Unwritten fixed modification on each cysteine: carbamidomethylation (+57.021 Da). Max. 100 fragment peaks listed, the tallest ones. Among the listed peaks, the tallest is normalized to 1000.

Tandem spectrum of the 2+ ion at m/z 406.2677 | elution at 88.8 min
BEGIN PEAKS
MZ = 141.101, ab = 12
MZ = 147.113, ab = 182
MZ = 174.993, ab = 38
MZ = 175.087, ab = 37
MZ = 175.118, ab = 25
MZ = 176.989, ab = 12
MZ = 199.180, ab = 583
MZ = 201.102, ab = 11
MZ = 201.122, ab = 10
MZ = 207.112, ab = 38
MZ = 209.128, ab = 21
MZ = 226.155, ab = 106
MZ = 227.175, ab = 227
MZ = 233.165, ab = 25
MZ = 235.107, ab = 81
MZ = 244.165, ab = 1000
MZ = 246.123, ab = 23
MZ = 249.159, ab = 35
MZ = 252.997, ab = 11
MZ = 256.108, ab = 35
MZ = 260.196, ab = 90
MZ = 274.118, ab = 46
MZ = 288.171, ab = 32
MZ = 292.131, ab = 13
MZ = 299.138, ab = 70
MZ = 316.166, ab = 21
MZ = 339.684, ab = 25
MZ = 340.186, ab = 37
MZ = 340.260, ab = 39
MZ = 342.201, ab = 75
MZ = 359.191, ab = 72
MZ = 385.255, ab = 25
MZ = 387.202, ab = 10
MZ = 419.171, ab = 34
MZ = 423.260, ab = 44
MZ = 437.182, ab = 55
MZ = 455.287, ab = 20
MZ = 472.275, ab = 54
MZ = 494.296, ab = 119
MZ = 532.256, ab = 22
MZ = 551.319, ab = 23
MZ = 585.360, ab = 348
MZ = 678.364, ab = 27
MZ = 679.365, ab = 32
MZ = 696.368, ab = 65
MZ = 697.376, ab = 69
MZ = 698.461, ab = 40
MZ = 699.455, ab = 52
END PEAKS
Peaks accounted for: 147.113 -> y1, 199.180 -> a2, 226.155 -> y2-H2O, 227.175 -> b2, 244.165 -> y2, 340.260 -> b3, 342.201 -> int LID, 359.191 -> y3, 455.287 -> int ILID, 472.275 -> y4, 585.360 -> y5
Candidates:
1. LILIDPK (prob. 0.99)
Mods: none; Molecular formula: C39H70N8O10; Error: -0.8 ppm; Matched intensity: 66%; Bonds covered: 5 of 6; Protein's organism: Bdellovibrio bacteriovorus; Residues the ladder does not order: none

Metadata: Experimental condition: organism: Bdellovibrio bacteriovorus; material: cells; extract: whole cell extract; method: Q Exactive, HCD, 120 min gradient. For digestion, trypsin was used. Peptides were fragmented with HCD.